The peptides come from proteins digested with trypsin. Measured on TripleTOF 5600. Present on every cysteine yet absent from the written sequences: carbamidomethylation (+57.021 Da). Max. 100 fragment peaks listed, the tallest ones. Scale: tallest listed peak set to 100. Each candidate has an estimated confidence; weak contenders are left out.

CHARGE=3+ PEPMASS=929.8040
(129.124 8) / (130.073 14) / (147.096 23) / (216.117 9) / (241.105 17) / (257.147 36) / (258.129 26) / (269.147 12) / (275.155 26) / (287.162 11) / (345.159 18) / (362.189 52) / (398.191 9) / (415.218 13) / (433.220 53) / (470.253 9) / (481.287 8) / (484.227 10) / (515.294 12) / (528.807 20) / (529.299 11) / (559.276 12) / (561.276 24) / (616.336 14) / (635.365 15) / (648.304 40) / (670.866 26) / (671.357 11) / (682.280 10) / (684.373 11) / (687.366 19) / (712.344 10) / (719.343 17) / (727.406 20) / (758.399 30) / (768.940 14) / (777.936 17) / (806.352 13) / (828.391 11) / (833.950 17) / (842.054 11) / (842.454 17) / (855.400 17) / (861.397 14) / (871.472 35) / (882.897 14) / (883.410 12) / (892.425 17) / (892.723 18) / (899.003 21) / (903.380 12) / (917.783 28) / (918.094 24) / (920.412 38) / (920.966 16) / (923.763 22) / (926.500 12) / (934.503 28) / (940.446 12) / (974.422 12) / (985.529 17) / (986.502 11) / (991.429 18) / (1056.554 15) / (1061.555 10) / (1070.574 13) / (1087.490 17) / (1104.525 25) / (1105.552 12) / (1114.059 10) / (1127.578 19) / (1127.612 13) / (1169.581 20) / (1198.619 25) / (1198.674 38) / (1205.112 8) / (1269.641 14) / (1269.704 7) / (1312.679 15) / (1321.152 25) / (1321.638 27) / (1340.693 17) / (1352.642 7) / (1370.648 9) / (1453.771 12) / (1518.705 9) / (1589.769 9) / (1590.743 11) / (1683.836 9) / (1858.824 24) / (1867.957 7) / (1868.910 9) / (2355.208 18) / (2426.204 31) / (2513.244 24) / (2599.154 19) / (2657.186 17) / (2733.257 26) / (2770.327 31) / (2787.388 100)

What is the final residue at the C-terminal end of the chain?
That is glutamine (Q).

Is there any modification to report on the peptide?
No reportable modification.

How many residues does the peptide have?
The peptide has 29 residues.

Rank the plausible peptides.
KVTDATAALNAAAAALTELANSASQASQQ, probability 0.90

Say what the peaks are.
y6 (648.304), y7 (719.343), y8 (806.352), y9 (920.412), y10 (991.429), y11 (1104.525), y16 (1589.769), b6 (616.336), b7 (687.366), b8 (758.399), b9 (871.472), b10 (985.529), b11 (1056.554), b12 (1127.612), b14 (1269.704), b15 (1340.693), b15++ (670.866), b16++ (727.406), b17++ (777.936), b18++ (842.454), b19++ (899.003), b20++ (934.503), b23++ (1070.574), b25 (2355.208), b26 (2426.204), b27 (2513.244), b28++ (1321.152), y9-NH3 (903.380), y10-NH3 (974.422), y11-NH3 (1087.490), b18-NH3++ (833.950), b23-H2O++ (1061.555), b24-NH3++ (1105.552), b25-NH3++ (1169.581), b26-NH3++ (1205.112), b28-NH3++ (1312.679), p (2787.388), int ALTE (415.218)

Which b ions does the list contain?
b6, b7, b8, b9, b10, b11, b12, b14, b15, b16, b17, b18, b19, b20, b23, b25, b26, b27 and b28.